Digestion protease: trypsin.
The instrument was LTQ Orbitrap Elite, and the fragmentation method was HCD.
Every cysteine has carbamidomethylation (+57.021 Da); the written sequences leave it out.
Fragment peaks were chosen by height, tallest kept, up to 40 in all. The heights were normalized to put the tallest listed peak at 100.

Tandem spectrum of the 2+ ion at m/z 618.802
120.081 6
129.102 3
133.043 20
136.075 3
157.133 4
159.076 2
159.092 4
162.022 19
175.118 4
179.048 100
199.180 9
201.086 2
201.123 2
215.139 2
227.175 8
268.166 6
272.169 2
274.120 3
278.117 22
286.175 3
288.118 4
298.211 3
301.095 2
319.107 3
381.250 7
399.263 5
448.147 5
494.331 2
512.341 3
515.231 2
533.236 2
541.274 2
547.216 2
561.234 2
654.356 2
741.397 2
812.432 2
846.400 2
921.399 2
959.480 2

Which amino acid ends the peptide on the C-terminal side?
C, cysteine.

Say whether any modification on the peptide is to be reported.
No reportable modification.

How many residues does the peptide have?
11 residues long.

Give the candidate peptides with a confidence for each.
LLATLCSAEVC (very strong, 99%)

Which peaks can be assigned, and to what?
y(1) (179.05), y(2) (278.12), b(2) (227.18), b(3) (298.21), b(4) (399.26), b(5) (512.34), b(9) (959.48), y(5)-H2O (547.22), y(8)-H2O (921.40), b(4)-H2O (381.25), b(5)-H2O (494.33), b(6)-H2O (654.36), b(7)-H2O (741.40), b(8)-H2O (812.43), a(2) (199.18), SA internal (159.08), AE internal (201.09), TL internal (215.14), LAT-H2O internal (268.17), LC internal (274.12), LAT internal (286.18), SAE internal (288.12), CSA-H2O internal (301.10), CSA internal (319.11), CSAE internal (448.15), C(cam) immonium (133.04)

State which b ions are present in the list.
b2, b3, b4, b5 and b9.

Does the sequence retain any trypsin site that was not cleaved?
No missed cleavages.

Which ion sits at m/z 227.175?
Ion: b(2). m/z: 227.175. Corresponds to the first 2 residues (LL), charge 1+.

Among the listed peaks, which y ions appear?
y1 and y2.